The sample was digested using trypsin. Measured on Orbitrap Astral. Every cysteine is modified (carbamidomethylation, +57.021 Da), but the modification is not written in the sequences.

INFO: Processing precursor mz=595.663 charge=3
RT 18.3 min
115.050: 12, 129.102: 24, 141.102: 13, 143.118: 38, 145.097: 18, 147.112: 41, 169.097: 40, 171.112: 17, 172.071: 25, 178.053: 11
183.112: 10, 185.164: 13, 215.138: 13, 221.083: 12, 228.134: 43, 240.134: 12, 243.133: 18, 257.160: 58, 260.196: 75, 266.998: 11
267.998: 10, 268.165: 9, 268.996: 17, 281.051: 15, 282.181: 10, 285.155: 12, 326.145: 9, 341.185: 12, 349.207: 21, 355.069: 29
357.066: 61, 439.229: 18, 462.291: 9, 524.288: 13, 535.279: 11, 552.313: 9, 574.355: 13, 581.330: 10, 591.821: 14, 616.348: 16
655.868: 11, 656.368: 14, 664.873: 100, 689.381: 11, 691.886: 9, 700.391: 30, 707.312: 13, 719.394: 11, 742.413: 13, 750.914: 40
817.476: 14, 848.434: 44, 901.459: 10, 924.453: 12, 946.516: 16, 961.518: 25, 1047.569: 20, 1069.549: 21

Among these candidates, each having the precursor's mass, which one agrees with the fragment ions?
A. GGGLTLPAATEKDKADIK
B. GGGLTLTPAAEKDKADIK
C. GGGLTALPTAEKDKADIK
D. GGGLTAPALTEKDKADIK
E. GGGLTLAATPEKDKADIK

D, GGGLTAPALTEKDKADIK.

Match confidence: 0.99
Assignments: 115.050 -> b2+; 129.102 -> y1-H2O+; 141.102 -> int. AP-CO; 143.118 -> int. GL-CO; 147.112 -> y1+; 169.097 -> int. AP; 171.112 -> int. GL; 172.071 -> b3+; 215.138 -> int. LT; 228.134 -> int. GGL; 240.134 -> int. APA; 257.160 -> a4+; 260.196 -> y2+; 282.181 -> int. PAL; 285.155 -> b4+; 439.229 -> b6-H2O+; 524.288 -> y9++; 574.355 -> y5+; 616.348 -> y11++; 655.868 -> y12-H2O++; 656.368 -> y12-H2O++ isotope; 664.873 -> y12++; 689.381 -> y6+; 700.391 -> y13++; 750.914 -> y14++; 817.476 -> y7+; 946.516 -> y8+; 1047.569 -> y9+